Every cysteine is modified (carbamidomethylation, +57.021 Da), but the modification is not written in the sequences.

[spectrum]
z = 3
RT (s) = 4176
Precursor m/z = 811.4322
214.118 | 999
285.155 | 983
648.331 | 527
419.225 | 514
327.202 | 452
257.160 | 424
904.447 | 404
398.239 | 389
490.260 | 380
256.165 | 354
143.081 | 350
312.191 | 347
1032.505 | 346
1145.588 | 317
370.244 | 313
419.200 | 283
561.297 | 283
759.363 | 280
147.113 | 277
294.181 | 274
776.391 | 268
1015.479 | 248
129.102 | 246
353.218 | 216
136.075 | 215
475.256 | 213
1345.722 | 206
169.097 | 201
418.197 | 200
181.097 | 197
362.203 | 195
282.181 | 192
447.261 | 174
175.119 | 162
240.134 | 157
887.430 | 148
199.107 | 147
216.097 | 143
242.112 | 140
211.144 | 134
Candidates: {"AAAALPTLYSQSLLQQQSAAGSQK": 0.99}
Theoretical neutral mass: 2431.2707 Da
Backbone bonds with an ion: 14 of 23
Protein: CUGBP Elav-like family member 2 (CELF2, O95319)
Position in protein: 394-417
Protein's organism: Homo sapiens
Residues whose order the peaks leave open: P6-L13, S22-Q23
What each peak is: 147.113 [y(1)] | 362.203 [y(3)] | 419.225 [y(4)] | 490.260 [y(5)] | 561.297 [y(6)] | 648.331 [y(7)] | 776.391 [y(8)] | 904.447 [y(9)] | 1032.505 [y(10)] | 1145.588 [y(11)] | 143.081 [b(2)] | 214.118 [b(3)] | 285.155 [b(4)] | 398.239 [b(5)] | 129.102 [y(1)-H2O] | 257.160 [y(2)-H2O] | 759.363 [y(8)-NH3] | 1015.479 [y(10)-NH3] | 370.244 [a(5)] | 181.097 [int PT-H2O] | 199.107 [int PT] | 211.144 [int LP] | 216.097 [int SQ] | 256.165 [int AAL] | 282.181 [int ALP] | 294.181 [int LPT-H2O] | 312.191 [int LPT] | 327.202 [int AAAL] | 353.218 [int AALP] | 475.256 [int PTLY] | 136.075 [imm(Y)]

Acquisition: organism=Homo sapiens. Sample details: clinical group: histologically normal; time: adult; material: CD8+ T cells; extract: SDS-PAGE gel protein fractionation; method: gel fractionation, LTQ Orbitrap Elite; fraction: 14. Which fragmentation method? HCD.